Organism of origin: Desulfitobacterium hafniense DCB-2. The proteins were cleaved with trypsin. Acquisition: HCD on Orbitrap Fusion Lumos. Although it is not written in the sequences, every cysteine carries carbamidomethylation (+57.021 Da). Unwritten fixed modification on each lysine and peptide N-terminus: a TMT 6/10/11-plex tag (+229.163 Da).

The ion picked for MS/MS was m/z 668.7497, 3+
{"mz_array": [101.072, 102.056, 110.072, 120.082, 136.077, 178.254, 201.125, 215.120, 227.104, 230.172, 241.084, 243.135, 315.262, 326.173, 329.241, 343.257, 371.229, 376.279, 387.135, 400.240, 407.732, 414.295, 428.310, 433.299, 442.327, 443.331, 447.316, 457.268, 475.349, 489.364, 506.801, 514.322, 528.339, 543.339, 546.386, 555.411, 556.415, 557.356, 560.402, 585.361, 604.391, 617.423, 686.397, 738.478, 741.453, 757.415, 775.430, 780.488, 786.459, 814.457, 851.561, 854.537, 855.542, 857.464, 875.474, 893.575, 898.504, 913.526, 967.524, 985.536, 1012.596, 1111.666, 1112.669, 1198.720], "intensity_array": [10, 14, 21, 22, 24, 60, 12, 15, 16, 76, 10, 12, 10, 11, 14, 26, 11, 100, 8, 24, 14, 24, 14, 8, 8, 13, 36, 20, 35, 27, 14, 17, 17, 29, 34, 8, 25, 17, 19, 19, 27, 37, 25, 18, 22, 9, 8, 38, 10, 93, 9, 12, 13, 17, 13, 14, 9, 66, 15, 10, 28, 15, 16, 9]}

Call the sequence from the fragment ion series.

Precursor neutral mass is 2003.227 Da (m/z 668.7497, charge state 3+).

y ions in order from the C-terminus, measured from water plus a proton (19.018):
y1 376.279: +357.261 = K(+229.16)
y2 475.349: +99.070 = V
y3 546.386: +71.037 = A
y4 617.423: +71.037 = A
y5 780.488: +163.065 = Y
y6 893.575: +113.087 = L/I
Step from the final y ion to the whole peptide (MH+): 1110.66 = a gap (residues unknown)

Starting from a proton (1.007), the b series reads from the N-terminus:
b1 329.241: +328.234 = V with the terminal +229.16
b2 428.310: +99.069 = V
b3 557.356: +129.046 = E
b4 686.397: +129.041 = E
b5 814.457: +128.060 = Q
b6 913.526: +99.069 = V
b7 1012.596: +99.070 = V
b8 1111.666: +99.070 = V

This spectrum was matched to VVEEQVVVLYAAVK, which has a computed mass of 2003.207 Da. The steps do not tell L from I, so the letters chosen there are not shown by the ladders.

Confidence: high, 99%
Assignments: y1 at 376.279, b5 at 814.457, whole tag at 230.172, b6 at 913.526, y5 at 780.488, y4 at 617.423, y2 at 475.349, y3 at 546.386, b7 at 1012.596, b4 at 686.397, Imm-Y at 136.077, b3 at 557.356, b8 13C at 1112.669, b8 at 1111.666, b2 at 428.310, b1 at 329.241, y6 at 893.575, Imm-E at 102.056, a5 at 786.459, Imm-Q at 101.072